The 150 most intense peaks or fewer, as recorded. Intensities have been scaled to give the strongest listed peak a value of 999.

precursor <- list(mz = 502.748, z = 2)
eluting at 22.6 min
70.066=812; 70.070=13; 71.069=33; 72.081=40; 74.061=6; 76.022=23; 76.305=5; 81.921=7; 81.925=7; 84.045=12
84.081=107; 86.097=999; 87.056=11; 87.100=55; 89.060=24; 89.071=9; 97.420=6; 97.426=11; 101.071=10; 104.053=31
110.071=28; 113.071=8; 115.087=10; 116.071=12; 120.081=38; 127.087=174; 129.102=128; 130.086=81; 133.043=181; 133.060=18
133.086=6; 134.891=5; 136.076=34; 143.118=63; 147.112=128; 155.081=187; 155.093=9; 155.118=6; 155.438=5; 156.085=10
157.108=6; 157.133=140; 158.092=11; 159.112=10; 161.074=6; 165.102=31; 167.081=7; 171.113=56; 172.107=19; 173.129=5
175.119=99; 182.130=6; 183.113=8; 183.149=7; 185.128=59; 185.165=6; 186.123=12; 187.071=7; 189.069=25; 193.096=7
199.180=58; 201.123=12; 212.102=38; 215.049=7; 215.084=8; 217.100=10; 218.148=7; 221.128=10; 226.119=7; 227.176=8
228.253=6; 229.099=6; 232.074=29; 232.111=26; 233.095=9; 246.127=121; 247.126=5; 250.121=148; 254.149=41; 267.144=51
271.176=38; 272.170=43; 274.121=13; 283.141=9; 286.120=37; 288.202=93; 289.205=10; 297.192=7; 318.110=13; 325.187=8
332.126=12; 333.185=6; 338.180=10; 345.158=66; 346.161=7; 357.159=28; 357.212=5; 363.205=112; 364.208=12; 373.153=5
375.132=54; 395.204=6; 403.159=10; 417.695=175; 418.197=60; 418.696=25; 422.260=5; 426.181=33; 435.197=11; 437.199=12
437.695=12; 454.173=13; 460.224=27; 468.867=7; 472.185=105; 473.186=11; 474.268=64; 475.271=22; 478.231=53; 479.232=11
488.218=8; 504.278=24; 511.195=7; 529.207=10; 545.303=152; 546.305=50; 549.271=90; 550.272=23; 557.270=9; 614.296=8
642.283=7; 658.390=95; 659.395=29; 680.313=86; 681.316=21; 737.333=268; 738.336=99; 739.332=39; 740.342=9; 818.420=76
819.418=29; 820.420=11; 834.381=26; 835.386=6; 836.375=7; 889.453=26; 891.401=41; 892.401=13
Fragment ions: {"147.112": "y_1 +K", "250.121": "y_2 +C", "363.205": "y_3 +I", "478.231": "y_4 +D", "549.271": "y_5 +A", "680.313": "y_6 +M", "737.333": "y_7 +G", "834.381": "y_8 +P", "417.695": "y_8++", "891.401": "y_9 +G", "171.113": "b_2 +LG", "325.187": "b_4 +PG", "642.283": "b_7 +MAD", "129.102": "y_1-H2O", "130.086": "y_1-NH3", "232.111": "y_2-H2O", "233.095": "y_2-NH3", "460.224": "y_4-H2O", "437.199": "y_9-H2O++", "437.695": "y_9-NH3++", "143.118": "a_2", "297.192": "a_4", "614.296": "a_7", "127.087": "internal GP-CO", "155.081": "internal GP", "161.074": "internal GM-CO", "187.071": "internal AD", "189.069": "internal GM", "212.102": "internal GPG", "217.100": "internal IC", "286.120": "internal PGM", "318.110": "internal MAD", "332.126": "internal DIC", "357.159": "internal PGMA", "375.132": "internal GMAD", "472.185": "internal PGMAD", "70.066": "imm. P", "84.081": "imm. K-NH3", "86.097": "imm. L/I", "104.053": "imm. M", "71.069": "imm. P iso1", "87.100": "imm. L/I iso1", "364.208": "y_3 iso1", "418.197": "y_8++ iso1", "418.696": "y_8++ iso2", "473.186": "internal PGMAD iso1", "479.232": "y_4 iso1", "550.272": "y_5 iso1", "681.316": "y_6 iso1", "738.336": "y_7 iso1", "835.386": "y_8 iso1", "892.401": "y_9 iso1"}
Potential peptides: {"LGPGMADICK": "high, 99%"}
Modified residues: none
Molecular formula: C42H73N11O13S2
Calculated mass: 1003.4831 Da
Bonds covered: 9 of 9
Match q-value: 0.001
From protein: Prosaposin (PSAP, P07602)
Protein positions: 233-242
Neutral mass: 1003.481 Da
Order taken from the database: none

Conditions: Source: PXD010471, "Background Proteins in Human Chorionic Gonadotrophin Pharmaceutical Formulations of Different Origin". The sample was sourced from Homo sapiens. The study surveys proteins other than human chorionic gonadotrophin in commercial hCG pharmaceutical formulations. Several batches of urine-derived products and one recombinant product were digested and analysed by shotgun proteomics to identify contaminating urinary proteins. Cleaved with trypsin. Acquisition: HCD on Q Exactive.